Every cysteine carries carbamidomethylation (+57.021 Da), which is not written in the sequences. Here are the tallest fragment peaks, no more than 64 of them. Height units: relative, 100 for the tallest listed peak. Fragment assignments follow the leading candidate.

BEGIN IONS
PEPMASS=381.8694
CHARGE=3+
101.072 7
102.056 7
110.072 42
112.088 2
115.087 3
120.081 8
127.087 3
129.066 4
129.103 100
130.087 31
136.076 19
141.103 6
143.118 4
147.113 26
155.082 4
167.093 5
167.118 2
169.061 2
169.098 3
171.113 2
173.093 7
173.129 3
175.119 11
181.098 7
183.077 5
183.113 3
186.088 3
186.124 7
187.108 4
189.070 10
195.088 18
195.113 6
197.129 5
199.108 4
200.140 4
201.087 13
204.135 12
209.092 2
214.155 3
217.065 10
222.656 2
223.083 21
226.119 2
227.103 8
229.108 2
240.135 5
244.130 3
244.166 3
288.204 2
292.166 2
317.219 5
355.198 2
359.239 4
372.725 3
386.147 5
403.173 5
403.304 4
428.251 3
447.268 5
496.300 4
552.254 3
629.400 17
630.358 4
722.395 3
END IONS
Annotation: 147.11 [y1] | 204.14 [y2] | 317.22 [y3] | 630.36 [y6] | 223.08 [b2] | 386.15 [b3] | 129.10 [y1-H2O] | 130.09 [y1-NH3] | 186.12 [y2-H2O] | 187.11 [y2-NH3] | 428.25 [y4-NH3] | 195.09 [a2] | 101.07 [Q immonium] | 110.07 [H immonium] | 136.08 [Y immonium]
Putative peptide: (fo)-GHYKGQQIGK - probable
Chemical formula: C50H78N16O15
Calculated monoisotopic mass: 1142.5833 Da
Error: +2.7 ppm
Bonds covered: 6 of 9
Order not shown by the fragments: G1-H2, G5-Q7

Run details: Biological source: Mus musculus. The peptides result from digestion with trypsin. MS used: Q Exactive HF. These are deconvoluted peaks, so an ion of higher charge, the precursor included, can appear at its 1+ m/z.